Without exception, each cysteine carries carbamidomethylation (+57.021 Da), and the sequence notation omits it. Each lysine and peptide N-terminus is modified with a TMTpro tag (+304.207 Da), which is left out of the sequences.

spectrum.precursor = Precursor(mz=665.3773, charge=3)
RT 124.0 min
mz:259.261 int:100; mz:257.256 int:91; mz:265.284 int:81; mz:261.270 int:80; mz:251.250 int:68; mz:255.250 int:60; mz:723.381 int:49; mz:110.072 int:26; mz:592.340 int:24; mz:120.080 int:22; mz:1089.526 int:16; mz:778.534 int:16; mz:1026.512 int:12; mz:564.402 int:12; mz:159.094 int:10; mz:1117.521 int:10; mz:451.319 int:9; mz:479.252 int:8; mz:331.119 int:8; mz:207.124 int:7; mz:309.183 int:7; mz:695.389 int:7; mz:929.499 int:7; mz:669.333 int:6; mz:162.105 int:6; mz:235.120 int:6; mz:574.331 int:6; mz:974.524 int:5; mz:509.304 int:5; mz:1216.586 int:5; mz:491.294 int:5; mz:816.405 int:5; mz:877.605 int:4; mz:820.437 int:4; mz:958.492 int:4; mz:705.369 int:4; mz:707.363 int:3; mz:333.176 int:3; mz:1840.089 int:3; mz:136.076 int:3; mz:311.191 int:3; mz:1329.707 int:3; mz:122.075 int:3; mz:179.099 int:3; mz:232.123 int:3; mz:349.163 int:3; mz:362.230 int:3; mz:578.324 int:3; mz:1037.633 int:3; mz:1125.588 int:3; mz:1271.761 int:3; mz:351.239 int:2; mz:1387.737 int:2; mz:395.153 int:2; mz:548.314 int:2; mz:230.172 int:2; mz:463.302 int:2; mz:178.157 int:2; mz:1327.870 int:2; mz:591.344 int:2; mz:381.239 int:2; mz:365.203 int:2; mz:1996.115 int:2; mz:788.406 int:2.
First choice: WTMPHCVLTLK (confidence 0.99)
Elemental formula: C79[13C]14H150N18[15N]4O21S2
Calculated mass: 1993.1138 Da
Precursor mass error: -1.9 ppm
Measured neutral mass: 1993.110 Da
Residues whose order the peaks leave open: L8-T9
Labelled peaks:
mz:259.261 int:100 (unassigned); mz:257.256 int:91 (unassigned); mz:265.284 int:81 (unassigned); mz:261.270 int:80 (unassigned); mz:251.250 int:68 (unassigned); mz:255.250 int:60 (unassigned); mz:723.381 int:49 (b3); mz:110.072 int:26 (imm. H); mz:592.340 int:24 (b2); mz:120.080 int:22 (unassigned); mz:1089.526 int:16 (a6); mz:778.534 int:16 (y4); mz:1026.512 int:12 (unassigned); mz:564.402 int:12 (y2); mz:159.094 int:10 (imm. W); mz:1117.521 int:10 (b6); mz:451.319 int:9 (y1); mz:479.252 int:8 (b5^2); mz:331.119 int:8 (unassigned); mz:207.124 int:7 (unassigned); mz:309.183 int:7 (unassigned); mz:695.389 int:7 (a3); mz:929.499 int:7 (unassigned); mz:669.333 int:6 (unassigned); mz:162.105 int:6 (unassigned); mz:235.120 int:6 (unassigned); mz:574.331 int:6 (b2-H2O); mz:974.524 int:5 (unassigned); mz:509.304 int:5 (unassigned); mz:1216.586 int:5 (b7); mz:491.294 int:5 (b1); mz:816.405 int:5 (unassigned); mz:877.605 int:4 (y5); mz:820.437 int:4 (b4); mz:958.492 int:4 (unassigned); mz:705.369 int:4 (b3-H2O); mz:707.363 int:3 (unassigned); mz:333.176 int:3 (unassigned); mz:1840.089 int:3 (unassigned); mz:136.076 int:3 (unassigned); mz:311.191 int:3 (unassigned); mz:1329.707 int:3 (unassigned); mz:122.075 int:3 (unassigned); mz:179.099 int:3 (unassigned); mz:232.123 int:3 (unassigned); mz:349.163 int:3 (unassigned); mz:362.230 int:3 (unassigned); mz:578.324 int:3 (unassigned); mz:1037.633 int:3 (y6); mz:1125.588 int:3 (unassigned); mz:1271.761 int:3 (unassigned); mz:351.239 int:2 (unassigned); mz:1387.737 int:2 (unassigned); mz:395.153 int:2 (unassigned); mz:548.314 int:2 (unassigned); mz:230.172 int:2 (unassigned); mz:463.302 int:2 (a1); mz:178.157 int:2 (unassigned); mz:1327.870 int:2 (unassigned); mz:591.344 int:2 (unassigned); mz:381.239 int:2 (unassigned); mz:365.203 int:2 (unassigned); mz:1996.115 int:2 (unassigned); mz:788.406 int:2 (unassigned).

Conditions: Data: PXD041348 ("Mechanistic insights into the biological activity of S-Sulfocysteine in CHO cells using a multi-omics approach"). This one is from Cricetulus griseus. Sample conditions: run type: fraction series; strain: CHO-K1 GS; material: cells; extract: tryptic peptides, high pH reversed-phase fraction; fraction: fraction 4. The peptides result from digestion with trypsin. These spectra were measured on timsTOF Pro.